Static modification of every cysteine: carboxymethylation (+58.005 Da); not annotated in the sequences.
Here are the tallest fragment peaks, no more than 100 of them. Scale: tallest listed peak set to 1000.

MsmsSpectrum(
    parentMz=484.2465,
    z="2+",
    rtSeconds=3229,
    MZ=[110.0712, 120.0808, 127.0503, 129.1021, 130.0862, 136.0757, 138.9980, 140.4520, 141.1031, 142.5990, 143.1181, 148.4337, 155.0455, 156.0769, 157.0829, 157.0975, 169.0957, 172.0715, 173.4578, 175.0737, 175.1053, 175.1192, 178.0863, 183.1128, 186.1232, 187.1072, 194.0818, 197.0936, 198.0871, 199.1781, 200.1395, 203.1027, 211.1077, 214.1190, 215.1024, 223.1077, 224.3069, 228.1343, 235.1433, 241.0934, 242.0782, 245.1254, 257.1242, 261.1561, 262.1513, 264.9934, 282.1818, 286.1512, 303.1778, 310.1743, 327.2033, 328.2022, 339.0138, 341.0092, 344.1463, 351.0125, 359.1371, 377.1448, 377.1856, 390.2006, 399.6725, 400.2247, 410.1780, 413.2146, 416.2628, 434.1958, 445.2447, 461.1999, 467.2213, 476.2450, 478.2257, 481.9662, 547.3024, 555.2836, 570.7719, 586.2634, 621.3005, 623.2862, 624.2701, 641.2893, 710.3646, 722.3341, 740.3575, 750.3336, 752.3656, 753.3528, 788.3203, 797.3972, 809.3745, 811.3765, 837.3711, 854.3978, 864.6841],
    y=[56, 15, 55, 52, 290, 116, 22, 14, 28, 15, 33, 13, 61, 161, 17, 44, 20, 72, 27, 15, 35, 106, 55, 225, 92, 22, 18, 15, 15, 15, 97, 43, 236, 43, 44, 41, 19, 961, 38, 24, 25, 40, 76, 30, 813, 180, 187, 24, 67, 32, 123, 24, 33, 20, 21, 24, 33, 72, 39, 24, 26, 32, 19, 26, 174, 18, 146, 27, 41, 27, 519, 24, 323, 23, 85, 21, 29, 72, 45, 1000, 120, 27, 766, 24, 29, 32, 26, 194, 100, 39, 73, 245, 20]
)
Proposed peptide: LNVYTDSR
Match probability: 99%
Also possible: none found
Error: +1.4 ppm
Explained intensity: 55%
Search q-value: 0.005
Peak identities:
175.1192 y1
262.1513 y2
478.2257 y4
641.2893 y5
740.3575 y6
854.3978 y7
228.1343 b2
327.2033 b3
245.1254 y2-NH3
461.1999 y4-NH3
837.3711 y7-NH3
211.1077 b2-NH3
310.1743 b3-NH3
200.1395 a2
186.1232 internal-NV-CO
214.1190 internal-NV
136.0757 immonium Y

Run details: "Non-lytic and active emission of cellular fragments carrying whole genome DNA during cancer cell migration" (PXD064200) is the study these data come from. This sample is of Mus musculus origin. The proteins were cleaved with trypsin. Tandem mass spectra were obtained on Orbitrap Fusion.